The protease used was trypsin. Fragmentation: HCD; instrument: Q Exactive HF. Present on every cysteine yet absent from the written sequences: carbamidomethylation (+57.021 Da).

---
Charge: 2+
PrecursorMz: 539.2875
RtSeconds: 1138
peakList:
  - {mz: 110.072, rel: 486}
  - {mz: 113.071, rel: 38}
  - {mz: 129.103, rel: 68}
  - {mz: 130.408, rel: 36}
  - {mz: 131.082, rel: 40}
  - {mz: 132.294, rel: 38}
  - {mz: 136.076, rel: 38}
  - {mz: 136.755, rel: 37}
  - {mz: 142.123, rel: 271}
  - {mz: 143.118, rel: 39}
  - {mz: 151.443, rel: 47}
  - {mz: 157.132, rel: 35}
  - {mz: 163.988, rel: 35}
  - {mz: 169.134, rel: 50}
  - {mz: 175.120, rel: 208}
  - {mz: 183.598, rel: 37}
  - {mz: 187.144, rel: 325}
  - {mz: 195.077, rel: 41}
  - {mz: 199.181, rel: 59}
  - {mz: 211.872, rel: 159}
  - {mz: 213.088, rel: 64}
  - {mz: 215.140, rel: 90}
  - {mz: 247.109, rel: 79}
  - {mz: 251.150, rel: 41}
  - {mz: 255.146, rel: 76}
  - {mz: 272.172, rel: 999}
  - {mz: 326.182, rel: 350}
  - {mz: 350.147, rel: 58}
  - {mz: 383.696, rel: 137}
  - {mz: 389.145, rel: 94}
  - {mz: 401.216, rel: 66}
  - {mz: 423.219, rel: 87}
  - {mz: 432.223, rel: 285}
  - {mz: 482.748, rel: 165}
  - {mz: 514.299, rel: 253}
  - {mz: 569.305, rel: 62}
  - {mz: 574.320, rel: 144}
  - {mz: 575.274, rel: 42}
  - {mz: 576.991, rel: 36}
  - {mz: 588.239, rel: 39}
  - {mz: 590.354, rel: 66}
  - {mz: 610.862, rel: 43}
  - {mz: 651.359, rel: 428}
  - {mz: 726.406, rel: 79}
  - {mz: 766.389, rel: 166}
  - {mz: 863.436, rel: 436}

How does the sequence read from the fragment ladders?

Precursor m/z 539.2875 at 2+ works out to 1076.560 Da neutral mass.

In the y series, reading runs from the C-terminus and begins at water plus a proton (19.018):
y1 175.120: +156.102 = R
y2 272.172: +97.052 = P
y3 401.216: +129.044 = E
y4 514.299: +113.083 = L/I
y5 651.359: +137.060 = H
y6 766.389: +115.030 = D
y7 863.436: +97.047 = P
Going from the last y ion to the whole peptide (MH+): 214.13 = tentatively L/I + T, order unknown

Together the steps give <gap 214.13>PDHLEPR, with each open stretch written as its mass. I and L are not distinguished.

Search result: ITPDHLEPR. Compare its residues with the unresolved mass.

IT weighs 214.132, for the gap of 214.13.
The whole peptide comes to 1076.561 Da, against 1076.560 measured.

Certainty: 0.99
Labelled peaks: {"272.172": "y2", "110.072": "imm(H)", "863.436": "y7", "651.359": "y5", "326.182": "y5²⁺", "187.144": "a2", "432.223": "y7²⁺", "514.299": "y4", "175.120": "y1", "766.389": "y6", "482.748": "y8²⁺", "383.696": "y6²⁺", "215.140": "b2", "423.219": "y7-H2O²⁺", "255.146": "y2-NH3", "401.216": "y3", "213.088": "int. PD", "350.147": "int. PDH", "251.150": "int. HL"}